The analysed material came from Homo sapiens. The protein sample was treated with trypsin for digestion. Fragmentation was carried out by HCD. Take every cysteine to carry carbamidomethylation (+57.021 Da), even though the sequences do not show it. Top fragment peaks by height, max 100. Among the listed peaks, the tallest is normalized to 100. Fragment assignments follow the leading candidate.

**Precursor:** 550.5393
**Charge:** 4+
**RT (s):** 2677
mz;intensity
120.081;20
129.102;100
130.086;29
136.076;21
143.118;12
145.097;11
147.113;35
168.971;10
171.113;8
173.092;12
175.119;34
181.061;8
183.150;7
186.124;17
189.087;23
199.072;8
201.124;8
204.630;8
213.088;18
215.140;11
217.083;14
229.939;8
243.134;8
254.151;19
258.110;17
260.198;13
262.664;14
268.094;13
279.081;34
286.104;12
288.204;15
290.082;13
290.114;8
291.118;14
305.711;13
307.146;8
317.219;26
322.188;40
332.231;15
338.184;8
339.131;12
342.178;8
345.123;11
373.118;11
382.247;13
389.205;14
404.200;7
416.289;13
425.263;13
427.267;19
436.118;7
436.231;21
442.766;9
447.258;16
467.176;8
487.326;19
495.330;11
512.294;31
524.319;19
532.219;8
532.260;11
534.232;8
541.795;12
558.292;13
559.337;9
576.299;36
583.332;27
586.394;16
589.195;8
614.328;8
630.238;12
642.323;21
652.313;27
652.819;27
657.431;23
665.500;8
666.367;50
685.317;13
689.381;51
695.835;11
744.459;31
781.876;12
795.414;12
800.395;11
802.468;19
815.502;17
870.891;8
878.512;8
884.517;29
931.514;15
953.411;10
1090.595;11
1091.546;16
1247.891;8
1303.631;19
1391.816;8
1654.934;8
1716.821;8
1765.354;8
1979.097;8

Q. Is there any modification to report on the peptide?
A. No, none.

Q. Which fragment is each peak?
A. 147.113 y1 +K; 332.231 y3 +GK; 447.258 y4 +D; 576.299 y5 +E; 689.381 y6 +I; 802.468 y7 +I; 931.514 y8 +E; 1091.546 y9 +C; 1303.631 y11 +PD; 652.313 y11++; 695.835 y12++ +S; 781.876 y14++ +TA; 427.267 b4; 524.319 b5 +P; 262.664 b5++; 129.102 y1-H2O; 130.086 y1-NH3; 558.292 y5-H2O; 254.151 b5-NH3++; 878.512 b9-H2O; 1090.595 b11-H2O; 373.118 PDC internal; 652.819 y11++ isotope

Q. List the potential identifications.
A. LKGQPLTASPDCEIIEDGKK
How sure: 99%
Other contenders: n/a

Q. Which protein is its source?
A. Titin (TTN, Q8WZ42), residues 12712 to 12731.